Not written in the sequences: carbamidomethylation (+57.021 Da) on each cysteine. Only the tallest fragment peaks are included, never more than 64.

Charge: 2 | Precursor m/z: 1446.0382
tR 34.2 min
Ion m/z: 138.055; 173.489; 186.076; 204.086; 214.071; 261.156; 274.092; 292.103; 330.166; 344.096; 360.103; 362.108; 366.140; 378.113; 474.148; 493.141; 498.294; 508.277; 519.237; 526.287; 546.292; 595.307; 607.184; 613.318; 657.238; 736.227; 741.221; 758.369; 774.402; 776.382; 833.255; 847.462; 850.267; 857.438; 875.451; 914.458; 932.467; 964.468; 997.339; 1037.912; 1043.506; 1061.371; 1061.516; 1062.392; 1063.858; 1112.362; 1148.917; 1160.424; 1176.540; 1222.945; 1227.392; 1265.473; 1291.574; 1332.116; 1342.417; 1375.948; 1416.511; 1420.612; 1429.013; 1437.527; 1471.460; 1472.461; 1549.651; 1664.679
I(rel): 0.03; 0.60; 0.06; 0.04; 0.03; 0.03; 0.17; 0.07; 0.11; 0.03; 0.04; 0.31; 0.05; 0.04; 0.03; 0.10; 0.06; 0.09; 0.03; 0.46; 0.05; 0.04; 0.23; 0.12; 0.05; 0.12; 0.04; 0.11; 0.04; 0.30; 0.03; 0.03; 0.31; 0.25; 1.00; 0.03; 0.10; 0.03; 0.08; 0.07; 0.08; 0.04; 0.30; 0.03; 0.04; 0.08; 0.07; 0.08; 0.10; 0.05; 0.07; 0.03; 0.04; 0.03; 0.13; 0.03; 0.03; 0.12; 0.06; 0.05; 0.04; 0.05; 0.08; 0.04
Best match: VETPVSYVGEDDEEDDDFNENDEDD
Match confidence: near certain, 99%
Modifications: none; Molecular formula: C117H163N27O59; Precursor error: +1.2 ppm; Matched intensity: 69%; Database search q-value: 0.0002; From protein: Transcription factor Dp-1 (TFDP1, Q14186); Observed mass: 2890.062 Da
Peak identities: 378.113 -> y3 +EDD; 493.141 -> y4 +D; 607.184 -> y5 +N; 736.227 -> y6 +E; 850.267 -> y7 +N; 997.339 -> y8 +F; 1112.362 -> y9 +D; 1227.392 -> y10 +D; 1342.417 -> y11 +D; 1471.460 -> y12 +E; 330.166 -> b3 +VET; 526.287 -> b5 +PV; 613.318 -> b6 +S; 776.382 -> b7 +Y; 875.451 -> b8 +V; 932.467 -> b9 +G; 1061.516 -> b10 +E; 1176.540 -> b11 +D; 1291.574 -> b12 +D; 1420.612 -> b13 +E; 1549.651 -> b14 +E; 1664.679 -> b15 +D; 360.103 -> y3-H2O; 508.277 -> b5-H2O; 595.307 -> b6-H2O; 758.369 -> b7-H2O; 857.438 -> b8-H2O; 914.458 -> b9-H2O; 1043.506 -> b10-H2O; 498.294 -> a5; 1437.527 -> parent-NH3²⁺; 474.148 -> NDED internal; 546.292 -> PVSYV internal; 1472.461 -> y12 isotope

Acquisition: Sampled organism(s): Homo sapiens. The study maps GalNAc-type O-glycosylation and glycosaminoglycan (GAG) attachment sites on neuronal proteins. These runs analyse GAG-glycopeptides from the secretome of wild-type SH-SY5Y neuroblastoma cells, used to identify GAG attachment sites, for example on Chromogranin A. Experimental condition: strain: SH-SY5Y; material: conditioned culture medium (secretome); genotype: wild type; medium: serum-free RPMI. The proteins underwent trypsin digestion. How were the spectra acquired? On Orbitrap Fusion, using HCD.